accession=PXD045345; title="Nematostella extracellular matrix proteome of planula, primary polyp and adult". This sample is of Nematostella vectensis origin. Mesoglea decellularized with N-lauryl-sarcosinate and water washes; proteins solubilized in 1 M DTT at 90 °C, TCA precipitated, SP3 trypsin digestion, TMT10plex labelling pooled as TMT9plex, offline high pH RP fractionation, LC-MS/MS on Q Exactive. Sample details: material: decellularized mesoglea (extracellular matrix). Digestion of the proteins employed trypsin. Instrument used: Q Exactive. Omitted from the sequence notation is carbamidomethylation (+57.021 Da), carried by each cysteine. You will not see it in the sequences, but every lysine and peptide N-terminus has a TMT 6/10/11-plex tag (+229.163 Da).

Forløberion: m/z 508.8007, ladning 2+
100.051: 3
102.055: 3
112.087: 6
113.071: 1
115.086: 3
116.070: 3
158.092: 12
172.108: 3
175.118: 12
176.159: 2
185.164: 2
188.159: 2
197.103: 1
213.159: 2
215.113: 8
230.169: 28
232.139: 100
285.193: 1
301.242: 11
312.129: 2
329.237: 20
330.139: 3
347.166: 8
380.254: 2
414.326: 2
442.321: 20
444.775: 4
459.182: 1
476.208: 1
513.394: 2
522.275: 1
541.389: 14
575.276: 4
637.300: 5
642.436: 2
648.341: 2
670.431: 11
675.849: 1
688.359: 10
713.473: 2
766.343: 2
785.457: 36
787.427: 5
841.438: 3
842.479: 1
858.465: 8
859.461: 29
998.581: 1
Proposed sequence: VLVEDGR
Assignment confidence: 0.99
PTMs: only the fixed ones
Formula: C41[13C]4H78N11[15N]O14
Monoisotopic mass: 1015.5865 Da
Bond coverage: 6 of 6
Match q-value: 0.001
Order taken from the database: none
Identified fragments: immonium E (102.06), immonium R-NH3 (112.09), y1-NH3 (158.09), y1 (175.12), internal LV-CO (185.16), internal LV (213.16), y2-NH3 (215.11), whole tag (230.17), y2 (232.14), a1 (301.24), b1 (329.24), y3-NH3 (330.14), y3 (347.17), a2 (414.33), b2 (442.32), y4-NH3 (459.18), y4 (476.21), a3 (513.39), b3 (541.39), y5 (575.28), a4 (642.44), b4 (670.43), y6 (688.36), b5 (785.46), b6 (842.48)